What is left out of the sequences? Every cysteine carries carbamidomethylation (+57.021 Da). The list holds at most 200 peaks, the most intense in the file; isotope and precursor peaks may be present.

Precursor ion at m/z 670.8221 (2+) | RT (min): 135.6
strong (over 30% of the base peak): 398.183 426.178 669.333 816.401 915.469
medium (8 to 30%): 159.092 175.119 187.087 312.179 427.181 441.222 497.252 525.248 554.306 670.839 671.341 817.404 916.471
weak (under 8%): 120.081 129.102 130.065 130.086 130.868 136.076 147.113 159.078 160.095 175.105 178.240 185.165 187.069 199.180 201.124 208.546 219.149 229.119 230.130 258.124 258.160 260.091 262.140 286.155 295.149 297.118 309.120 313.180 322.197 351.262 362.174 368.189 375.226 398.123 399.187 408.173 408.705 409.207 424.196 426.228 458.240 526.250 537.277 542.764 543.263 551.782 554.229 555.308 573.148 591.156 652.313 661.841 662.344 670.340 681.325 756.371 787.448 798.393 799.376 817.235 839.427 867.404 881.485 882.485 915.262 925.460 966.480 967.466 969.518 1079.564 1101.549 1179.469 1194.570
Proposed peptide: [Gln->pyro-Glu]-QGAWVFDIEHR (very strong)
Mods: cyclisation to pyroglutamate on the N-terminus
Molecular formula: C62H85N17O17
Calculated monoisotopic mass: 1339.6309 Da
Precursor error: -1.0 ppm
Backbone bonds with an ion: 7 of 10
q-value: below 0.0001
Organism: Caenorhabditis elegans
Neutral mass: 1339.630 Da
Residues whose order the peaks leave open: Q1-A3, F6-D7
Ions assigned: 120.081 immonium F, 159.092 immonium W, 160.095 immonium W 13C, 175.119 y1, 201.124 DI-CO internal, 229.119 DI internal, 230.130 AW-CO internal, 258.124 AW internal, 258.160 WV-CO internal, 286.155 WV internal, 295.149 y2-NH3, 312.179 y2, 313.180 y2 13C, 362.174 VFD internal, 398.183 a4, 399.187 a4 13C, 408.705 y6 2+, 409.207 y6 2+ 13C, 424.196 y3-NH3, 426.178 b4, 427.181 b4 13C, 441.222 y3, 458.240 y7 2+, 497.252 a5, 525.248 b5, 526.250 b5 13C, 537.277 y4-NH3, 542.764 y8-NH3 2+, 543.263 y8-NH3 2+ 13C, 554.306 y4, 555.308 y4 13C, 652.313 y5-NH3, 798.393 y6-H2O, 799.376 y6-NH3, 816.401 y6, 817.404 y6 13C, 915.469 y7, 916.471 y7 13C, 1101.549 y8

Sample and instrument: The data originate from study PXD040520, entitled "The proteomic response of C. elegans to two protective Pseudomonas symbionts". The material is from Caenorhabditis elegans. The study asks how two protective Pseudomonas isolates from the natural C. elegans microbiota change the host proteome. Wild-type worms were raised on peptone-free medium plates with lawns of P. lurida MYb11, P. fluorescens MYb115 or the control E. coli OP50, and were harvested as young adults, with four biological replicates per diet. About 1,500 worms per replicate were lysed with SDS/guanidinium buffer, sonicated with glass beads, reduced, alkylated and digested by SP3. Label-free DDA HCD nanoLC-MS/MS used a 2 h gradient on a 50 cm C18 column with an Orbitrap Fusion Lumos. Experimental condition: material: whole body; genotype: wild type; treatment: Pseudomonas lurida MYb11; time: 12 h post L4 (young adult); medium: peptone-free medium plates. Enzymatic digestion was performed using trypsin. Instrument: Orbitrap Fusion Lumos (fragmentation by HCD).